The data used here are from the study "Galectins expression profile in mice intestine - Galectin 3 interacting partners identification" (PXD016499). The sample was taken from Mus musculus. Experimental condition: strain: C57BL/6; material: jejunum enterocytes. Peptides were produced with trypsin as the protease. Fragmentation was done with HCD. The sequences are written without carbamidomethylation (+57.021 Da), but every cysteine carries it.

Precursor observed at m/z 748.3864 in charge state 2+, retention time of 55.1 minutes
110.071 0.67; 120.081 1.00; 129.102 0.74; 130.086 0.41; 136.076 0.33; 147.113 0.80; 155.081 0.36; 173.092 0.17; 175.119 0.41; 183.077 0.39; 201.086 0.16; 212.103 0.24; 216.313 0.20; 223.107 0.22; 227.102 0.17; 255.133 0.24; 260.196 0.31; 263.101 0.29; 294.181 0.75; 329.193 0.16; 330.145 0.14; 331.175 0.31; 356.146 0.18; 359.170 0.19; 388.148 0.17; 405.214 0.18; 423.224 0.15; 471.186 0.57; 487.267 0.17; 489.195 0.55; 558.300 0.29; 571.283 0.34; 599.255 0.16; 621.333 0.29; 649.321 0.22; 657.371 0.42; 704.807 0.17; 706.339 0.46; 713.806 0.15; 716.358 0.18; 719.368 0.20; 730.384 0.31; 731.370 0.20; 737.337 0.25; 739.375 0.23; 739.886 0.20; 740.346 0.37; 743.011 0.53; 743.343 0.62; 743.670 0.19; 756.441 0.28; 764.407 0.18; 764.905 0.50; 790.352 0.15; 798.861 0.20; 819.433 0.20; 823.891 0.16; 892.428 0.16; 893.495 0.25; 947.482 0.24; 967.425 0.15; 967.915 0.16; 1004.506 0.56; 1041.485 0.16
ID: (+26)-LDYGQHVVAGTPGR
Confidence: 0.80
Alternative assignments: other 0.20
Measured neutral mass: 1494.758 Da
Identified fragments:
110.071 0.67 = immonium H; 120.081 1.00 = n/a; 129.102 0.74 = n/a; 130.086 0.41 = n/a; 136.076 0.33 = immonium Y; 147.113 0.80 = n/a; 155.081 0.36 = n/a; 173.092 0.17 = n/a; 175.119 0.41 = y1; 183.077 0.39 = n/a; 201.086 0.16 = n/a; 212.103 0.24 = n/a; 216.313 0.20 = n/a; 223.107 0.22 = n/a; 227.102 0.17 = n/a; 255.133 0.24 = b2; 260.196 0.31 = n/a; 263.101 0.29 = n/a; 294.181 0.75 = n/a; 329.193 0.16 = y3; 330.145 0.14 = n/a; 331.175 0.31 = n/a; 356.146 0.18 = n/a; 359.170 0.19 = n/a; 388.148 0.17 = n/a; 405.214 0.18 = n/a; 423.224 0.15 = n/a; 471.186 0.57 = n/a; 487.267 0.17 = y5; 489.195 0.55 = n/a; 558.300 0.29 = y6; 571.283 0.34 = n/a; 599.255 0.16 = n/a; 621.333 0.29 = y12(2+); 649.321 0.22 = n/a; 657.371 0.42 = y7; 704.807 0.17 = n/a; 706.339 0.46 = n/a; 713.806 0.15 = n/a; 716.358 0.18 = n/a; 719.368 0.20 = n/a; 730.384 0.31 = n/a; 731.370 0.20 = n/a; 737.337 0.25 = n/a; 739.375 0.23 = precursor-H2O(2+); 739.886 0.20 = precursor-NH3(2+); 740.346 0.37 = b6; 743.011 0.53 = n/a; 743.343 0.62 = n/a; 743.670 0.19 = n/a; 756.441 0.28 = y8; 764.407 0.18 = n/a; 764.905 0.50 = n/a; 790.352 0.15 = n/a; 798.861 0.20 = n/a; 819.433 0.20 = n/a; 823.891 0.16 = n/a; 892.428 0.16 = n/a; 893.495 0.25 = y9; 947.482 0.24 = n/a; 967.425 0.15 = n/a; 967.915 0.16 = n/a; 1004.506 0.56 = n/a; 1041.485 0.16 = n/a